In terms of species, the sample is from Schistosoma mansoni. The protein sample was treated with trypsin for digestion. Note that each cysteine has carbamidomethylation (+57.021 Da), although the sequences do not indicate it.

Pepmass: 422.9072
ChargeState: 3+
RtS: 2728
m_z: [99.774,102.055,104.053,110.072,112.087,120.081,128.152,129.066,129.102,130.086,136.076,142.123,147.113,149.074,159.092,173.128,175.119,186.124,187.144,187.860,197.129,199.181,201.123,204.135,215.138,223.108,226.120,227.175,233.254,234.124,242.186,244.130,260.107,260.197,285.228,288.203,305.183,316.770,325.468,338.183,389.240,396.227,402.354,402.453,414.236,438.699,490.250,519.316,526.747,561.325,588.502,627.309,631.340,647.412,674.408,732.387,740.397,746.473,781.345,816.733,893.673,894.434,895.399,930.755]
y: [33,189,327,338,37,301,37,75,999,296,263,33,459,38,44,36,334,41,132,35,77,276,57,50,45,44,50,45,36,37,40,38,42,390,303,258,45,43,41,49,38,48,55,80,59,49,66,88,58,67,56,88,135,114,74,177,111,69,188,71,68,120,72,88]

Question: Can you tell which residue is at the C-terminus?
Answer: K (lysine).

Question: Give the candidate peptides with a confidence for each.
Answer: ILGDKLHDDLK
Estimated probability: 99%
Other contenders: -

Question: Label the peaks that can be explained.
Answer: 110.072 = Imm-H, 129.102 = y(1)-H2O, 130.086 = y(1)-NH3, 147.113 = y(1), 199.181 = a(2), 227.175 = b(2), 242.186 = y(2)-H2O, 260.197 = y(2), 389.240 = b(7)++, 414.236 = int LGDK, 490.250 = y(4), 627.309 = y(5), 740.397 = y(6)

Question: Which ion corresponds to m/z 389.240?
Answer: m/z 389.240, ion b(7)++, the first 7 residues (ILGDKLH), charge 2+.